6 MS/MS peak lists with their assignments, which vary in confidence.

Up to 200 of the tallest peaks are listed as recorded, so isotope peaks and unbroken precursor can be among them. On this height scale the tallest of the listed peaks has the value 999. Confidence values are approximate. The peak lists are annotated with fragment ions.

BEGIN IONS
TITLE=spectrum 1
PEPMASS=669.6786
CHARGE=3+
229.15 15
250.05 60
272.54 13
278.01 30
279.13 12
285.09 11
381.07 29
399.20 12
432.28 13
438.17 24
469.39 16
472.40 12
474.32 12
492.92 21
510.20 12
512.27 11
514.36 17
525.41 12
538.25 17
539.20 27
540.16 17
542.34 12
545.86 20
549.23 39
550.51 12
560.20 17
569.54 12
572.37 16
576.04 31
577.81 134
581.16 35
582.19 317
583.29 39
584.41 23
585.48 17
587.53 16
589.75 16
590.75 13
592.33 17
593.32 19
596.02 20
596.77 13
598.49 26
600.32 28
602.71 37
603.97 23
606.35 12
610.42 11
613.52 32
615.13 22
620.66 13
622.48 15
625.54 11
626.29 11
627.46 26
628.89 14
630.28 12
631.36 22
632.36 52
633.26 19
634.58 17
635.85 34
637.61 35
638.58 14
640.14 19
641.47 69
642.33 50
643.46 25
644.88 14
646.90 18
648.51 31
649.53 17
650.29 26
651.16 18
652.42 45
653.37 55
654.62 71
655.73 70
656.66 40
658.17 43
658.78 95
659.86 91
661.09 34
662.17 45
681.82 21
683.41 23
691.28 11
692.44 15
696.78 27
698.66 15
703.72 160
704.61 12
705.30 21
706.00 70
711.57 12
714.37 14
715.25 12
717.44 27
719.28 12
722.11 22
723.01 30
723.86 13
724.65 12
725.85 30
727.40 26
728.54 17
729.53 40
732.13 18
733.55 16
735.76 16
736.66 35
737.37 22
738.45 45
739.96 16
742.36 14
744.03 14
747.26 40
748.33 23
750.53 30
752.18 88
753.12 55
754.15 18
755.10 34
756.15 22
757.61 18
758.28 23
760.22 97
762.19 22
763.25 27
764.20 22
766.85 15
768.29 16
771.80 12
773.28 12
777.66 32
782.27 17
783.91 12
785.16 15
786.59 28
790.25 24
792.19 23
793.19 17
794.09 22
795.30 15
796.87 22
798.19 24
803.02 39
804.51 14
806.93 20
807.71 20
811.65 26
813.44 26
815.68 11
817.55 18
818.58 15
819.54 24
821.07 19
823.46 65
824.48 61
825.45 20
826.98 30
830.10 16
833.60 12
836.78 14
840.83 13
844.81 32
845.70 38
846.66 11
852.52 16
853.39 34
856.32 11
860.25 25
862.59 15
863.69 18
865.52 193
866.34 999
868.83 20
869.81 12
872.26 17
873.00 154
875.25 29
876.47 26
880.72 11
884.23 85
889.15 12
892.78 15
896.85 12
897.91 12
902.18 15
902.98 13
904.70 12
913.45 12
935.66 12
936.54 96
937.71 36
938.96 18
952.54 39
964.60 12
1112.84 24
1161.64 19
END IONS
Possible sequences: unknown

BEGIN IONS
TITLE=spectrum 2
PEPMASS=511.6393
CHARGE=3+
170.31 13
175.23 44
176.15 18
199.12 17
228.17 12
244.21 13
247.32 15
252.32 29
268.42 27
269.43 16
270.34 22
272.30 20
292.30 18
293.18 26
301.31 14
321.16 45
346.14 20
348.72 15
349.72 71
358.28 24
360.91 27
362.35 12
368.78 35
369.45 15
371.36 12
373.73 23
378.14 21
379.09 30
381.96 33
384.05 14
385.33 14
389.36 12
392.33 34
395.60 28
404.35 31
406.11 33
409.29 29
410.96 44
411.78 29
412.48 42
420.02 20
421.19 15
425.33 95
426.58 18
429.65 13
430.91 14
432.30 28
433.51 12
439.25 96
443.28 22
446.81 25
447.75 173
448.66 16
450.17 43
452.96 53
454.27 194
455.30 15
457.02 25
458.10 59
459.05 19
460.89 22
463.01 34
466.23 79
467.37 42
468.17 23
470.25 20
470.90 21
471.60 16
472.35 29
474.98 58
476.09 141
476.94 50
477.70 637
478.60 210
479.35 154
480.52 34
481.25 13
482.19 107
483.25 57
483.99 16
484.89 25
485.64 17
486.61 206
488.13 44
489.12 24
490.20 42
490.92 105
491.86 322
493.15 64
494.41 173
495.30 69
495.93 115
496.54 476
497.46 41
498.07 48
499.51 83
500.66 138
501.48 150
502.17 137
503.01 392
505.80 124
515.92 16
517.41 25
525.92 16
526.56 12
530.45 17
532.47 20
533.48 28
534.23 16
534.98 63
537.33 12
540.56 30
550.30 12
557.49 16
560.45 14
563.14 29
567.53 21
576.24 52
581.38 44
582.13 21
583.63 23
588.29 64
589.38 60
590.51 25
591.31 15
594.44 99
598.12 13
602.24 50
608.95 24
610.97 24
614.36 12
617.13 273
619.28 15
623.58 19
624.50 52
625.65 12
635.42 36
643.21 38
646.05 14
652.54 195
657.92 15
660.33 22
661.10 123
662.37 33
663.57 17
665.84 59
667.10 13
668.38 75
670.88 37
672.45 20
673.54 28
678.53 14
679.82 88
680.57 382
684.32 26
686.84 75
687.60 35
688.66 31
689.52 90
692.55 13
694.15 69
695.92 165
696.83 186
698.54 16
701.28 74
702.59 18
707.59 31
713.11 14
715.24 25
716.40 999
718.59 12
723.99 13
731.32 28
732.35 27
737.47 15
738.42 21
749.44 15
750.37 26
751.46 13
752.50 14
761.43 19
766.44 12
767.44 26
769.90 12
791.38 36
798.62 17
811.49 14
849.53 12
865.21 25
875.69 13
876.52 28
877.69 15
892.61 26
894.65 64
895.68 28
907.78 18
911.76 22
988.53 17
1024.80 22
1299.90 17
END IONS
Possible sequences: unidentified

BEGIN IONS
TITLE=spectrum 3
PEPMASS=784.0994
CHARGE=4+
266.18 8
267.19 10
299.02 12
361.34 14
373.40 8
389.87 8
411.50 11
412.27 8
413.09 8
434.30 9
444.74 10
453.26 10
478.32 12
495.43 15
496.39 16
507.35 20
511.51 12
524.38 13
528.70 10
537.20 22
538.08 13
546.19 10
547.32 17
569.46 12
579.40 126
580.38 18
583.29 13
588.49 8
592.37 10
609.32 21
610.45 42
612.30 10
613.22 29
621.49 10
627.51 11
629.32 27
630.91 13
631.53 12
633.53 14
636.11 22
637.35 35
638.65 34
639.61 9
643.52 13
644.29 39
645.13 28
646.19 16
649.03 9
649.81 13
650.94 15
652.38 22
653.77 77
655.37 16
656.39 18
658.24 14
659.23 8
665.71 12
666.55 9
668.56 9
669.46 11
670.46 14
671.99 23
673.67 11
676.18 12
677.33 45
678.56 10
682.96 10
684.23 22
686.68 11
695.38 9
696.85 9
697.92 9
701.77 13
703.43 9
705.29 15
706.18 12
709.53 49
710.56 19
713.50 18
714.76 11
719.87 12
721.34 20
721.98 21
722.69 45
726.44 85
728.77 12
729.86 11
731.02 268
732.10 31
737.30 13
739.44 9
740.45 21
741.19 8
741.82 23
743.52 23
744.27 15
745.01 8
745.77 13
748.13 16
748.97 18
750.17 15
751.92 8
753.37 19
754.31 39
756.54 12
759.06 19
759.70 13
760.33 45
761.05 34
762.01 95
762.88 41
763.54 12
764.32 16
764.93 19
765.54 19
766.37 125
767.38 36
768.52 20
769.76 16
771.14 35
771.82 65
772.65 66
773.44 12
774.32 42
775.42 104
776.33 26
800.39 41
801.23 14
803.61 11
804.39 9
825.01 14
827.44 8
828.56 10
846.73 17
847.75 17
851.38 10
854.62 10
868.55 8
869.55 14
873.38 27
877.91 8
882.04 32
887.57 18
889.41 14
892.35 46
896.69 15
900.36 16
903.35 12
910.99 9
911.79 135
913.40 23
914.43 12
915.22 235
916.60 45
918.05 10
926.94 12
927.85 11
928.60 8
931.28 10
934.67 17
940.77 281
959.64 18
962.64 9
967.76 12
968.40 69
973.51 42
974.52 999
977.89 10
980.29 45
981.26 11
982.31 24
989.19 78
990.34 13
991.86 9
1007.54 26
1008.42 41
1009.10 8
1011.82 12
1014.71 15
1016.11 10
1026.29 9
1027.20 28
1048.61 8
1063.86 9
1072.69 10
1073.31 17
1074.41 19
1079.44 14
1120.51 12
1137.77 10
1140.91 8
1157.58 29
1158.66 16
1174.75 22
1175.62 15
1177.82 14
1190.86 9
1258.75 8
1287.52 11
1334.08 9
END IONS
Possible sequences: no peptide assigned

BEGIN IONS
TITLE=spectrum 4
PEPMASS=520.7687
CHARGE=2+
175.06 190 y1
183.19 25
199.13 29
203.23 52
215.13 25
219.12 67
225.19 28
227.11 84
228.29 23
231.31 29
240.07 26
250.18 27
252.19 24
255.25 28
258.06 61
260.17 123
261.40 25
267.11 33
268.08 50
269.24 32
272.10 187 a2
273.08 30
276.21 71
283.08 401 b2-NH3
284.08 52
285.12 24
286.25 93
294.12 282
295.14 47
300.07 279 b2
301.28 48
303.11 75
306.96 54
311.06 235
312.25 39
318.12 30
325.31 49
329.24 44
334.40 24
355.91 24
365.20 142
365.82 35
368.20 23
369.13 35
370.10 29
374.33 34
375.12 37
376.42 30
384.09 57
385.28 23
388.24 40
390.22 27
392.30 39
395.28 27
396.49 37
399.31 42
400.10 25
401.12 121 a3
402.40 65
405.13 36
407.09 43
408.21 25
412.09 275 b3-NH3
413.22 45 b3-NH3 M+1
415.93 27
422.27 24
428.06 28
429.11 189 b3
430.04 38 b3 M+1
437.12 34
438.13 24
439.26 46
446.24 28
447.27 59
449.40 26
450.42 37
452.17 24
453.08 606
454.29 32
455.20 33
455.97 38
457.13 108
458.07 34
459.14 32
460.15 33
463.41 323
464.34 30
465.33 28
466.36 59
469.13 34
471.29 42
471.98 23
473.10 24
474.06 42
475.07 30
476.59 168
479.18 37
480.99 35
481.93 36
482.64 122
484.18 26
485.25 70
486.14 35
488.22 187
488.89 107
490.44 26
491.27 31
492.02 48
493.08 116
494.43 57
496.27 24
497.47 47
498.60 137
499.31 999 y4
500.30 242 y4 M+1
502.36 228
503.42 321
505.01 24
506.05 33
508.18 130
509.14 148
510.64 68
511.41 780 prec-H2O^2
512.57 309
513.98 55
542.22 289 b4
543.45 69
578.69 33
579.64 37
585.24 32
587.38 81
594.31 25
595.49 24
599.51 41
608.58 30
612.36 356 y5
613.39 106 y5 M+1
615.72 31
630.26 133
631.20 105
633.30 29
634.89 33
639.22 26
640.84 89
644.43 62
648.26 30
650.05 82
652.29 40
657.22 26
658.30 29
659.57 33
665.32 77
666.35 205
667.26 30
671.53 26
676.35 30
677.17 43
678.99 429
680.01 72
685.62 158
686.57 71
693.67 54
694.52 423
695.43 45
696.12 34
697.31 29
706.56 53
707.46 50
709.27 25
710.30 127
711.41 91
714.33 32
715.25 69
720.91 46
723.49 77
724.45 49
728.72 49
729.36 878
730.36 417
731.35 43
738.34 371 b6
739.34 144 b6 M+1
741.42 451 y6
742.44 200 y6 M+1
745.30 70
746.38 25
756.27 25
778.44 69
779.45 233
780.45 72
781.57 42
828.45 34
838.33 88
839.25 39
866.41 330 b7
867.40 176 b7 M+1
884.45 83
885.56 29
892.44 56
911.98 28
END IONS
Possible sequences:
#1 [-17.0265]-C[+57.0215]RELPVQR, probability 0.99
Share of listed intensity explained: 32%

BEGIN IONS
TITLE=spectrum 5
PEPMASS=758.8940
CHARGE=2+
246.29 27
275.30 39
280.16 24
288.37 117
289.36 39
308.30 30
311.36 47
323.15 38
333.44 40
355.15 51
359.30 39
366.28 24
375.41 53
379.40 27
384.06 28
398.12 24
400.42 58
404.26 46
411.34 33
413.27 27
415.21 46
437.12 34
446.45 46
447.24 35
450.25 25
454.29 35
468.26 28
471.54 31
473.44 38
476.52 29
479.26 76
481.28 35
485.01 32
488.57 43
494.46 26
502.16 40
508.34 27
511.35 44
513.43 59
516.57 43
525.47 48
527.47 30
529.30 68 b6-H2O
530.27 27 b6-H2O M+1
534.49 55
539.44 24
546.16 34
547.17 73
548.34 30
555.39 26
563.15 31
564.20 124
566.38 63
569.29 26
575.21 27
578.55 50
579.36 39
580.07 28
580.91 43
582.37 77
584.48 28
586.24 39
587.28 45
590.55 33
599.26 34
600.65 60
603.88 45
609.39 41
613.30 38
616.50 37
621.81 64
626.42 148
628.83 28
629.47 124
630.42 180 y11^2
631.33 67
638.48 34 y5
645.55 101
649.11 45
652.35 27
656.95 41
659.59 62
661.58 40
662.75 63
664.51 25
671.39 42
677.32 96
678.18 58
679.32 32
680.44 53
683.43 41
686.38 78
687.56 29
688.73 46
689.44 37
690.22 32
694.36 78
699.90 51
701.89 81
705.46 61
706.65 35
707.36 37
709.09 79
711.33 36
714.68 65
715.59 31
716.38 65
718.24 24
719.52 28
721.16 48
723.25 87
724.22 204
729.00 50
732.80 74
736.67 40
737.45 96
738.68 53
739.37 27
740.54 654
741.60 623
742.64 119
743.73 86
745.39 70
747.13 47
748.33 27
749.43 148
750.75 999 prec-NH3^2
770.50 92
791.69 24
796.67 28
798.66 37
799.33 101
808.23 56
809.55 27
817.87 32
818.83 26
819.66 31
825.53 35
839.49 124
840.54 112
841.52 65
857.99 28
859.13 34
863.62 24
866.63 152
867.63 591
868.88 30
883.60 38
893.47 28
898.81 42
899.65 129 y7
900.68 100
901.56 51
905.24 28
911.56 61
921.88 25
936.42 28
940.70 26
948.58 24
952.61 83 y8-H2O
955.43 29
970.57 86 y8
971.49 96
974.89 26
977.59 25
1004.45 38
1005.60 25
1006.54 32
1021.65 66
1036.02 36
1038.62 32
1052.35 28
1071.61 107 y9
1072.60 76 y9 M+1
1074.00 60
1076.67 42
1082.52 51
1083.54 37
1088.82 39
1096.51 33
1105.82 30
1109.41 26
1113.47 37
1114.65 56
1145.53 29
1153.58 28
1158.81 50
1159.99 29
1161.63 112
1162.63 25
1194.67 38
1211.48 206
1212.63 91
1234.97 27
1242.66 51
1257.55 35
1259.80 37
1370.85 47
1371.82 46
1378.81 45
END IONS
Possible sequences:
#1 GTVTSTATC[+57.0215]IQLHK, probability 0.99
Share of listed intensity explained: 14%

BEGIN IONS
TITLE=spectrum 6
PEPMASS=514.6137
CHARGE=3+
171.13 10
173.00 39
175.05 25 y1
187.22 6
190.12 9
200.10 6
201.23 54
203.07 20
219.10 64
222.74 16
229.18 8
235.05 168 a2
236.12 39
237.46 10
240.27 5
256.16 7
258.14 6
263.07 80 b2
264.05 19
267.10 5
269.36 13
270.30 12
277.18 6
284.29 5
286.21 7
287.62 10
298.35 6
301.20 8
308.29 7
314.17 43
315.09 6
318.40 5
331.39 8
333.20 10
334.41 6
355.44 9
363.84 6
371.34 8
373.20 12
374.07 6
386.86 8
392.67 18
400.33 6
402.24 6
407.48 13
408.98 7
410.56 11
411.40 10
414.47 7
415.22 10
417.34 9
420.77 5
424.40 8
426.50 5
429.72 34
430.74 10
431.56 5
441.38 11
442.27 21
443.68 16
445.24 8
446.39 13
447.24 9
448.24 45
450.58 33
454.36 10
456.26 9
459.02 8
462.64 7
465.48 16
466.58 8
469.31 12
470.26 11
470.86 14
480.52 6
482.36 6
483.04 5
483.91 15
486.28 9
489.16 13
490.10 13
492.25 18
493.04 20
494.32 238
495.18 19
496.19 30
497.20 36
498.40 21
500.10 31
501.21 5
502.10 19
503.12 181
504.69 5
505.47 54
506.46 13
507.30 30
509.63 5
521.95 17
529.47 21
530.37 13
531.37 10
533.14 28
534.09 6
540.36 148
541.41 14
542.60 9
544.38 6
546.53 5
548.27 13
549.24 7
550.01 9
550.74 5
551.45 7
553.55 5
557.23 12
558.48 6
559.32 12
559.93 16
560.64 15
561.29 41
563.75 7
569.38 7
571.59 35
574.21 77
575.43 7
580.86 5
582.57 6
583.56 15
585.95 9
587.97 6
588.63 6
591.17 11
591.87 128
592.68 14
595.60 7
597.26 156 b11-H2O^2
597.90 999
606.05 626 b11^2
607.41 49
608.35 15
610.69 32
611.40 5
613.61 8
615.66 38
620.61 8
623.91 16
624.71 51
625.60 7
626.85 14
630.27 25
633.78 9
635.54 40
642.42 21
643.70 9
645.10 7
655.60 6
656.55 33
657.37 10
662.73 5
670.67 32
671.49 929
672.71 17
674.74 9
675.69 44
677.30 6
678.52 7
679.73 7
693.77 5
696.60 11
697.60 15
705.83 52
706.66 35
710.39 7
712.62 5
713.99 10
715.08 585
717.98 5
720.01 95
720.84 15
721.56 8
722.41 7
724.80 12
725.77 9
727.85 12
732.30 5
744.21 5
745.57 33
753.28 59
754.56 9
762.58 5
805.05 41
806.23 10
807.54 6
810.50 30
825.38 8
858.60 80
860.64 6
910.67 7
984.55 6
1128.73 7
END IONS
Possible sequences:
#1 DM[+15.9949]IHIADTKVARR, probability 0.70

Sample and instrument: Source organism: Mus musculus. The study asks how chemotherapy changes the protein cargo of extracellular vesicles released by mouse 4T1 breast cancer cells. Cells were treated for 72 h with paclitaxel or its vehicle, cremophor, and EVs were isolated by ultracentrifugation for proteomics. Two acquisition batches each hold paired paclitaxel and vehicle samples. The instrument was LTQ Orbitrap Elite. Fragment tolerance: 0.5 m/z.